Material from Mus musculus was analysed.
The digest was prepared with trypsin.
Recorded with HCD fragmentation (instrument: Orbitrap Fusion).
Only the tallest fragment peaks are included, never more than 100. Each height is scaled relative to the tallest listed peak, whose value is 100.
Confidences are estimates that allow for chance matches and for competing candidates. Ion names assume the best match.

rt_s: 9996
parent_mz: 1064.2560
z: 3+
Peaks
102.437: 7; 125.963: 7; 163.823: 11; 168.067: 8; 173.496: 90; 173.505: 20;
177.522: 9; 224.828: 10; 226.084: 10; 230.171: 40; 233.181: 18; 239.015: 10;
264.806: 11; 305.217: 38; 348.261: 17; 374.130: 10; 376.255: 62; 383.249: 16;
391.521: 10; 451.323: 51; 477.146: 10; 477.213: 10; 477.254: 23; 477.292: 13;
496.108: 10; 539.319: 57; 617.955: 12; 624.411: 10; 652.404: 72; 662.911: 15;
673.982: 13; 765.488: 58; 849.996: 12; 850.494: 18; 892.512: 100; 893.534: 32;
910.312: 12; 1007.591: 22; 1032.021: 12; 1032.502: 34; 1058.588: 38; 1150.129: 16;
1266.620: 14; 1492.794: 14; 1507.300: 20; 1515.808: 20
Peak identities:
m/z 451.323: y1
m/z 892.512: y5
m/z 662.911: y6^2
m/z 376.255: b1
m/z 539.319: b2
m/z 652.404: b3
m/z 765.488: b4
m/z 1007.591: b6
m/z 1492.794: b10
m/z 1150.129: b15^2
m/z 348.261: a1
m/z 624.411: a3
m/z 1058.588: parent-NH3^3
m/z 305.217: intact tag
Possible identities:
1. (+304.21)-AYLLQNLNEEGSTEK(+304.21)PSQEK(+304.21): 0.99
Modifications: a TMTpro tag on the N-terminus, a TMTpro tag on K15 and a TMTpro tag on K20
Chemical formula: C121[13C]21H231N29[15N]6O46
Backbone bonds with an ion: 9 of 19
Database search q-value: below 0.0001
Neutral mass: 3189.746 Da